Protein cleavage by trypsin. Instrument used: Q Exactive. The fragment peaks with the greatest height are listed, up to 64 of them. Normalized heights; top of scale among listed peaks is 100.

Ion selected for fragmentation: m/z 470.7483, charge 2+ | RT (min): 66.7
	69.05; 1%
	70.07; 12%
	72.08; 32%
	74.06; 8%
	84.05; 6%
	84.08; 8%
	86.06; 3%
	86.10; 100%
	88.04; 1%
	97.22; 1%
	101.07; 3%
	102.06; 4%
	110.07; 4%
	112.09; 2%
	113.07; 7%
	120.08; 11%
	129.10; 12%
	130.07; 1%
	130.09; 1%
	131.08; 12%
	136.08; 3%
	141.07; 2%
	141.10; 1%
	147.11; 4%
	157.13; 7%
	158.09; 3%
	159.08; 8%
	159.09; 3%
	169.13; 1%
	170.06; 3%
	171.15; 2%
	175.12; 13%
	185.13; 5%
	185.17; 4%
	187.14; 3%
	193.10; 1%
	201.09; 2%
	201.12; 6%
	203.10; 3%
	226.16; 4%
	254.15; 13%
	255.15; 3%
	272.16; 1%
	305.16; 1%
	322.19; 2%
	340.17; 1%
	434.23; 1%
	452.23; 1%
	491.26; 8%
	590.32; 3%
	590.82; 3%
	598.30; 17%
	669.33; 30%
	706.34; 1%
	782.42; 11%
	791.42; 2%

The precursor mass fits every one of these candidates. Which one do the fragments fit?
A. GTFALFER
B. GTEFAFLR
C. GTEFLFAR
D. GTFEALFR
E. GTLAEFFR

E fits best. The counts of b and y ions that match are 3 for A, 3 for B, 3 for C, 4 for D and 7 for E.

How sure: near certain, 99%
Peak labels: immonium L/I 86.10; y(5) 669.33; y(4) 598.30; b(3)-H2O 254.15; y(1) 175.12; a(2) 131.08; immonium F 120.08; y(6) 782.42; b(2) 159.08; immonium T 74.06; internal-LA-CO 157.13; immonium E-H2O 84.05; internal-LA 185.13; immonium E 102.06; y(1)-NH3 158.09; y(2) 322.19; internal-AE 201.09; b(2)-H2O 141.07; immonium R-NH3 112.09; b(3) 272.16; y(2)-NH3 305.16; y(3)-NH3 452.23